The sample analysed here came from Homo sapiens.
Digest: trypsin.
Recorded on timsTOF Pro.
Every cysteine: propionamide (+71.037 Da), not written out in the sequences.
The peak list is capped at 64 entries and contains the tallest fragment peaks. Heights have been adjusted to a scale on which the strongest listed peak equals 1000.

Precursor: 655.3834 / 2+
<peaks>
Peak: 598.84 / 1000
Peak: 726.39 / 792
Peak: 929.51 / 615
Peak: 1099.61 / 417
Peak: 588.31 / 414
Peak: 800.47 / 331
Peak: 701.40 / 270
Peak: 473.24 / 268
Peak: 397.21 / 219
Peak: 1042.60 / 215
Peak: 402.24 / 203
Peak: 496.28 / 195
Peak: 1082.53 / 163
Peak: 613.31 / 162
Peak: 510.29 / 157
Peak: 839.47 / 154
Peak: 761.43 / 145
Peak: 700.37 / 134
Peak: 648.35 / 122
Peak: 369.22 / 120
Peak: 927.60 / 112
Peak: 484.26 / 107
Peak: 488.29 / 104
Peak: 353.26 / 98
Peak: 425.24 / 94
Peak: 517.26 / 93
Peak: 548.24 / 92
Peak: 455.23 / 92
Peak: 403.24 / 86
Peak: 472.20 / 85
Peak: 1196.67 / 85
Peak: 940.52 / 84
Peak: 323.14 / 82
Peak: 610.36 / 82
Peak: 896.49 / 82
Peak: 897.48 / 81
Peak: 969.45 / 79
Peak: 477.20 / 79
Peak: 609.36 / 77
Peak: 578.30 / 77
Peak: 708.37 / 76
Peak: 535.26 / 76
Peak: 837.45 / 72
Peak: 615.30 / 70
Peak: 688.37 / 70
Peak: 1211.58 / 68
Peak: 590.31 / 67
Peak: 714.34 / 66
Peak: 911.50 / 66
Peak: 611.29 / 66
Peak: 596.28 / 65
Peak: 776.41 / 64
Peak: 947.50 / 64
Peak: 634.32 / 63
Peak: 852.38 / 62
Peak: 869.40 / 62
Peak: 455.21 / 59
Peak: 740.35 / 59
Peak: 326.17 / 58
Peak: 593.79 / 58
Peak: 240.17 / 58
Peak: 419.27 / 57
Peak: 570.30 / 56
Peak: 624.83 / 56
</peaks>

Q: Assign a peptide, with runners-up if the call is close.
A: LPGIEVLWTGPK (prob. 0.99)

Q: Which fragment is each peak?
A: 240.17 a3 | 397.21 int(PGIE) | 402.24 y4 | 496.28 int(PGIEV) | 510.29 b5 | 570.30 y5-H2O | 588.31 y5 | 598.84 y11++ | 609.36 b6 | 701.40 y6 | 800.47 y7 | 911.50 y8-H2O | 929.51 y8 | 1042.60 y9 | 1099.61 y10 | 1196.67 y11

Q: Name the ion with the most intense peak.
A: That peak, m/z 598.84, is y11++: the last 11 residues (PGIEVLWTGPK), charge 2+.

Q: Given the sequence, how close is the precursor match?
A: We calculate m/z 655.3794, so the error is +6.2 ppm.